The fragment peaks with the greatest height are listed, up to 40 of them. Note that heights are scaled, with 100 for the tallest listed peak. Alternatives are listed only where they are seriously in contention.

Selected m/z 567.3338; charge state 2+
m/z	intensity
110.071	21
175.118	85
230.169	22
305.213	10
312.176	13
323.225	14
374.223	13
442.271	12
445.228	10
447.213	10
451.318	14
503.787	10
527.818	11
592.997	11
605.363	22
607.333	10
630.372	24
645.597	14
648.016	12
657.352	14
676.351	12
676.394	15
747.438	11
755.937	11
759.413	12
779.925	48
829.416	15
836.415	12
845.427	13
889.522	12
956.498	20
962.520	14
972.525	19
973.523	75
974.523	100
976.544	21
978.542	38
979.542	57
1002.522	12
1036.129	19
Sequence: (+304.21)-AEVAAAAAR
Reliability: tentative, 60%
Neutral mass: 1132.653 Da
Fragment assignments: y1 (175.118), tag ion (305.213)

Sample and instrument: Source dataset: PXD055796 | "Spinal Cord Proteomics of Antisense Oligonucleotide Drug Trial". The biological material was derived from Homo sapiens. Recorded for this sample: run type: fraction series; material: spinal cord tissue; extract: high-pH reversed-phase peptide fraction; fraction: 57. The proteins underwent trypsin digestion. Mass spectrometer: Orbitrap Astral. Fragmentation method: HCD.